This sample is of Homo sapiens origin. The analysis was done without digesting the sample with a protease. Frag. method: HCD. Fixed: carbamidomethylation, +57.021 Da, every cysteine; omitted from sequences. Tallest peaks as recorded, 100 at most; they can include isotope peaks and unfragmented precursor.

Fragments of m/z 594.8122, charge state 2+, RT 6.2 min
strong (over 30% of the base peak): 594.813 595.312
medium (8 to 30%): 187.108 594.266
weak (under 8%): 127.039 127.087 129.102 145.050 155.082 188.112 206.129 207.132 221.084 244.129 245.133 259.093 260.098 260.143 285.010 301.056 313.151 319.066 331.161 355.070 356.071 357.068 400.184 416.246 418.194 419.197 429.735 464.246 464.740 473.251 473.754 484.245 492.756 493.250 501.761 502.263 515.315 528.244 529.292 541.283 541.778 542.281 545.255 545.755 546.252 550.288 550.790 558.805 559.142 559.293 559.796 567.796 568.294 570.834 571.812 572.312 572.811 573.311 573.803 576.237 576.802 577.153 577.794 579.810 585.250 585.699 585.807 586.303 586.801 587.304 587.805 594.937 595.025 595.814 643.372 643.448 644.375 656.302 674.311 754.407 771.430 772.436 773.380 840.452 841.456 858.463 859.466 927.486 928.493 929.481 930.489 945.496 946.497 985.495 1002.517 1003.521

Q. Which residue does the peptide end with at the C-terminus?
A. A = alanine.

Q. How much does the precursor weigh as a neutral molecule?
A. The neutral mass is 1187.610 Da, from (m/z − 1.00728) × 2.

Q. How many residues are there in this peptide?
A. 11 residues long.

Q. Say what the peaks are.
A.
187.108 y2
244.129 y3
331.161 y4
418.194 y5
674.311 y7
773.380 y8
929.481 y9
529.292 y10²⁺
260.143 b2
416.246 b3
515.315 b4
643.372 b5
771.430 b6
858.463 b7
429.735 b7²⁺
945.496 b8
473.251 b8²⁺
1002.517 b9
501.761 b9²⁺
550.288 b10²⁺
313.151 y4-H2O
400.184 y5-H2O
528.244 y6-H2O
656.302 y7-H2O
754.407 b6-NH3
840.452 b7-H2O
927.486 b8-H2O
464.246 b8-H2O²⁺
464.740 b8-NH3²⁺
985.495 b9-NH3
492.756 b9-H2O²⁺
493.250 b9-NH3²⁺
541.283 b10-H2O²⁺
585.807 precursor-H2O²⁺
586.303 precursor-NH3²⁺
594.813 precursor²⁺
127.087 internal-GP-CO
155.082 internal-GP
188.112 y2 13C
245.133 y3 13C
419.197 y5 13C
473.754 b8²⁺ 13C
502.263 b9²⁺ 13C
550.790 b10²⁺ 13C
586.801 precursor-NH3²⁺ 13C
587.304 precursor-NH3²⁺ 13C2
587.805 precursor-NH3²⁺ 13C3
595.312 precursor²⁺ 13C
595.814 precursor²⁺ 13C2
644.375 b5 13C
772.436 b6 13C
841.456 b7-H2O 13C
859.466 b7 13C
928.493 b8-H2O 13C
930.489 y9 13C
946.497 b8 13C
1003.521 b9 13C

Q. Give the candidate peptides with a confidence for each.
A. MKRVQQSSGPA (0.99)

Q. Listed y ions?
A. y2, y3, y4, y5, y7, y8, y9 and y10.